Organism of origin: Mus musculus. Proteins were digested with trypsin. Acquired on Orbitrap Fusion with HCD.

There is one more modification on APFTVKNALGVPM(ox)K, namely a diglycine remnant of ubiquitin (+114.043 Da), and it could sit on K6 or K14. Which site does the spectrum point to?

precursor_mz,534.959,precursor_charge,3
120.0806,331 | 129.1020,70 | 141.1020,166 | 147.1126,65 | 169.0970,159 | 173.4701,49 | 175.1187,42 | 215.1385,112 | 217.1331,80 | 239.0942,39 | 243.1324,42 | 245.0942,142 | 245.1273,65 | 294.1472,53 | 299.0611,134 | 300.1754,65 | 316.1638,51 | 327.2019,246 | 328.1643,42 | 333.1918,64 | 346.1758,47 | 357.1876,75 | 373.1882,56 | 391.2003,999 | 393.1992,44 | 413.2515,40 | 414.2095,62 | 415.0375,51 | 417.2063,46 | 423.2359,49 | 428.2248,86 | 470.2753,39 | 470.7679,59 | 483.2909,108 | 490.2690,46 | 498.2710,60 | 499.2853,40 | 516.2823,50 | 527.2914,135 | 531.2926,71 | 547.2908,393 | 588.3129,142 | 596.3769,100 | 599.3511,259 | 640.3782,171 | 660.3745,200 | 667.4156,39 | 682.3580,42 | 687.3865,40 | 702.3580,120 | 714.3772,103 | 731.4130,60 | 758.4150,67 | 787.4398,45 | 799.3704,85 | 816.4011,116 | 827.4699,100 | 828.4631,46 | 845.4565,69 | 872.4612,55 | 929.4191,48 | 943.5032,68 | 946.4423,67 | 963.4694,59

ion(s): y3+ at 391.2003, y5+ at 547.2908 and y6+ at 660.3745 | fits: K6 | does not fit: K14. Result: site K6, APFTVK(gg)NALGVPM(ox)K.

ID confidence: firm, 99%
Annotation: 147.1126 = y1+ | 294.1472 = y2+ | 391.2003 = y3+ | 490.2690 = y4+ | 547.2908 = y5+ | 660.3745 = y6+ | 731.4130 = y7+ | 845.4565 = y8+ | 423.2359 = y8++ | 169.0970 = b2+ | 316.1638 = b3+ | 516.2823 = b5+ | 758.4150 = b6+ | 872.4612 = b7+ | 943.5032 = b8+ | 129.1020 = y1-H2O+ | 327.2019 = y3-CH4SO+ | 373.1882 = y3-H2O+ | 483.2909 = y5-CH4SO+ | 596.3769 = y6-CH4SO+ | 667.4156 = y7-CH4SO+ | 714.3772 = y7-NH3+ | 498.2710 = b5-H2O+ | 428.2248 = b7-NH3++ | 141.1020 = a2+ | 217.1331 = int PF-CO | 245.0942 = int PM(ox) | 245.1273 = int PF | 328.1643 = int PFT-H2O | 346.1758 = int PFT | 357.1876 = int K(gg)N | 527.2914 = int VK(gg)NA | 687.3865 = int PFTVK(gg) | 120.0806 = F immonium